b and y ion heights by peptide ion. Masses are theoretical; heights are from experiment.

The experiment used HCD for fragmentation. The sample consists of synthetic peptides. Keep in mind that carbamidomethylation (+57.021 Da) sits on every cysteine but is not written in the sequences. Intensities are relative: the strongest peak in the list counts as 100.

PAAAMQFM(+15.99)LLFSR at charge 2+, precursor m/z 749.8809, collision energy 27
- (169.097, 64%) b2
- (175.119, 14%) y1
- (240.134, 93%) b3
- (262.151, 29%) y2
- (311.171, 100%) b4
- (409.219, 57%) y3
- (442.212, 36%) b5
- (522.303, 29%) y4
- (570.270, 29%) b6
- (635.388, 21%) y5
- (717.339, 7%) b7
- (782.423, 29%) y6
- (929.491, 64%) y7
- (977.458, 14%) b9
- (1057.550, 71%) y8
- (1090.542, 14%) b10
- (1188.590, 50%) y9
- (1259.628, 29%) y10
- (1330.665, 29%) y11

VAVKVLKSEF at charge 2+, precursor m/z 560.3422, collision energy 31
- (166.086, 25%) y1
- (171.113, 100%) b2
- (270.181, 20%) b3
- (295.129, 7%) y2
- (382.161, 8%) y3
- (398.276, 19%) b4
- (413.281, 7%) b8++
- (425.755, 54%) y7++
- (475.289, 53%) y8++
- (477.803, 34%) b9++
- (497.345, 34%) b5
- (510.256, 40%) y4
- (510.808, 57%) y9++
- (610.429, 31%) b6
- (623.340, 50%) y5
- (722.408, 69%) y6
- (738.524, 7%) b7
- (825.556, 8%) b8
- (850.503, 75%) y7
- (949.572, 37%) y8
- (954.598, 6%) b9
- (1020.609, 10%) y9

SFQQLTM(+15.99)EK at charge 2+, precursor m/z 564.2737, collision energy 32
- (147.113, 12%) y1
- (235.108, 49%) b2
- (276.155, 11%) y2
- (319.165, 2%) y5++
- (363.166, 18%) b3
- (423.191, 39%) y3
- (447.223, 8%) y7++
- (491.225, 14%) b4
- (520.758, 4%) y8++
- (524.238, 100%) y4
- (604.309, 4%) b5
- (637.323, 75%) y5
- (765.381, 59%) y6
- (893.440, 45%) y7

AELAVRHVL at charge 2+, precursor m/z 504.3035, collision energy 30
- (132.102, 4%) y1
- (201.087, 100%) b2
- (231.170, 20%) y2
- (312.203, 2%) y5++
- (314.171, 31%) b3
- (320.692, 2%) b6++
- (347.722, 17%) y6++
- (368.229, 8%) y3
- (385.208, 10%) b4
- (389.222, 67%) b7++
- (404.264, 76%) y7++
- (438.756, 46%) b8++
- (468.785, 19%) y8++
- (524.330, 28%) y4
- (623.399, 49%) y5
- (640.378, 19%) b6
- (694.436, 98%) y6
- (777.437, 70%) b7
- (807.520, 86%) y7
- (876.505, 2%) b8
- (936.562, 5%) y8

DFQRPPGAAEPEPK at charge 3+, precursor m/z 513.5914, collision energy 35
- (147.113, 9%) y1
- (187.108, 2%) y3++
- (235.634, 4%) y4++
- (244.166, 100%) y2
- (263.103, 8%) b2
- (274.135, 2%) b4++
- (322.661, 3%) b5++
- (399.703, 2%) y8++
- (435.217, 3%) b8++
- (448.230, 4%) y9++
- (470.261, 39%) y4
- (496.756, 5%) y10++
- (547.262, 9%) b4
- (574.807, 27%) y11++
- (599.304, 4%) y5
- (638.836, 54%) y12++
- (670.341, 8%) y6
- (712.370, 2%) y13++
- (741.378, 4%) y7
- (798.389, 10%) b7
- (869.426, 5%) b8
- (895.452, 4%) y9
- (940.464, 3%) b9
- (992.505, 8%) y10
- (1069.506, 2%) b10

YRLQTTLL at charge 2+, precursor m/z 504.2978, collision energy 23
- (132.102, 45%) y1
- (245.186, 38%) y2
- (320.172, 3%) b2
- (331.685, 1%) b5++
- (346.234, 3%) y3
- (382.208, 17%) b6++
- (433.256, 1%) b3
- (438.751, 21%) b7++
- (447.281, 4%) y4
- (561.314, 15%) b4
- (662.362, 14%) b5
- (688.424, 2%) y6
- (763.410, 85%) b6
- (876.494, 100%) b7